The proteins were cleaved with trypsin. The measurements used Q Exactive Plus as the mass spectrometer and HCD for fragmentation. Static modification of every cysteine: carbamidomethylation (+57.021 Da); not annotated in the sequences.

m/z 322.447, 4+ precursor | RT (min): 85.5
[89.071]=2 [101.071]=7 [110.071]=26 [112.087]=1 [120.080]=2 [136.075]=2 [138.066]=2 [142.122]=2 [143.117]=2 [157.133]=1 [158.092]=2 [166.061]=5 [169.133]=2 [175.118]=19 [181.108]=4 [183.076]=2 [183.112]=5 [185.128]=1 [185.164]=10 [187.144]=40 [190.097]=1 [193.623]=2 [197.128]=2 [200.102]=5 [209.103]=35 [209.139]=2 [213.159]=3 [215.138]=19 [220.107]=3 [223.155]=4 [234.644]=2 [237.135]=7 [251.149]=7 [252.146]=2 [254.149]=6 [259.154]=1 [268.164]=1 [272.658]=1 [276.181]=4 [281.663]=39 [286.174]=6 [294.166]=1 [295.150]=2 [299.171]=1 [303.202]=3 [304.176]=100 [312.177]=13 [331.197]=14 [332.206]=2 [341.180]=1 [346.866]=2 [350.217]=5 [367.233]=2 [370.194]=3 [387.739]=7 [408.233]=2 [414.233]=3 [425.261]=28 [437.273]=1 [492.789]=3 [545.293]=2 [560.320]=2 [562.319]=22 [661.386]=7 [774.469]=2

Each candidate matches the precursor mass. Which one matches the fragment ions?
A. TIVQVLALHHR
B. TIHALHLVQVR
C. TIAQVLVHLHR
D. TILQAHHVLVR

C. b and y ions that find a matching peak: 5 for A, 2 for B, 13 for C and 2 for D.

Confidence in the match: high, 99%
Fragment matches: 101.071 -> immonium Q | 110.071 -> immonium H | 112.087 -> immonium R-NH3 | 157.133 -> IA-CO internal | 158.092 -> y1-NH3 | 175.118 -> y1 | 185.128 -> IA internal | 185.164 -> VL-CO internal | 187.144 -> a2 | 197.128 -> b2-H2O | 200.102 -> AQ internal | 209.139 -> VH-CO internal | 213.159 -> VL internal | 215.138 -> b2 | 223.155 -> HL-CO internal | 237.135 -> VH internal | 251.149 -> HL internal | 268.164 -> b3-H2O | 281.663 -> y4^2 | 286.174 -> b3 | 294.166 -> y2-H2O | 295.150 -> y2-NH3 | 299.171 -> AQV internal | 312.177 -> y2 | 331.197 -> y5^2 | 350.217 -> LVH internal | 387.739 -> y6^2 | 408.233 -> y3-NH3 | 414.233 -> b4 | 425.261 -> y3 | 437.273 -> y7^2 | 492.789 -> y8-NH3^2 | 545.293 -> y4-NH3 | 562.319 -> y4 | 661.386 -> y5 | 774.469 -> y6